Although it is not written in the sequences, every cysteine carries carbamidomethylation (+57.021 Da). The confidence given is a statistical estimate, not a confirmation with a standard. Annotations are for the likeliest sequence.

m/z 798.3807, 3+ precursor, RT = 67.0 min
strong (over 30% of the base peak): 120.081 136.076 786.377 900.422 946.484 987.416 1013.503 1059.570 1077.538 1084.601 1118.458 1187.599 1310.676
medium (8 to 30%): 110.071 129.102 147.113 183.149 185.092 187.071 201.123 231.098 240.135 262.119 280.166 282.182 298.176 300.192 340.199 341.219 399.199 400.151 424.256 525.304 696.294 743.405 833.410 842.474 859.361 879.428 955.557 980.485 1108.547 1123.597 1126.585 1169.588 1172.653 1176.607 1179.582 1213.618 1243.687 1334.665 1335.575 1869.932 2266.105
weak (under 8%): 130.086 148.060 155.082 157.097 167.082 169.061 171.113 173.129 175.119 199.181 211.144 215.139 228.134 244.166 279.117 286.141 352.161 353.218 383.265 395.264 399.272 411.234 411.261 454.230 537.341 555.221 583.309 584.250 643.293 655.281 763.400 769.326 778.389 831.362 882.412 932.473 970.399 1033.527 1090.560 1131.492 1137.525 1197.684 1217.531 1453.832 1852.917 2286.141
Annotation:
147.113	y1
244.166	y2
778.389	y6
879.428	y7
980.485	y8
1077.538	y9
1176.607	y10
352.161	b3
696.294	b6
859.361	b7
987.416	b8
1118.458	b9
1217.531	b10
129.102	y1-H2O
130.086	y1-NH3
157.097	y3-H2O^2
970.399	b8-NH3
831.362	a7
280.166	internal VPT-H2O
298.176	internal VPT
110.071	imm. H
120.081	imm. F
136.076	imm. Y
Assignment: DHVTENYQMVVPTTWNFSPK (99%)
Modified residues: none; Formula: C108H157N27O33S; Error: +1.9 ppm; Share of listed intensity explained: 33%; Bond coverage: 12 of 19; Measured neutral mass: 2392.120 Da; Order not fixed by the main ion series: D1-V3, T4-N6, W15-S18
Probable second peptide in the scan: GGFFPGTVLDDM[Oxidation]PVK, charge 2, m/z 798.39; its peaks: b3 262.119, y7 833.410, y8 932.473, y9 1033.527, y11 1187.599, y12 1334.665

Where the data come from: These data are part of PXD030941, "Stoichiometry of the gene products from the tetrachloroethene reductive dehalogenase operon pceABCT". The proteins underwent trypsin digestion. Mass spectrometer used: Orbitrap Exploris 480.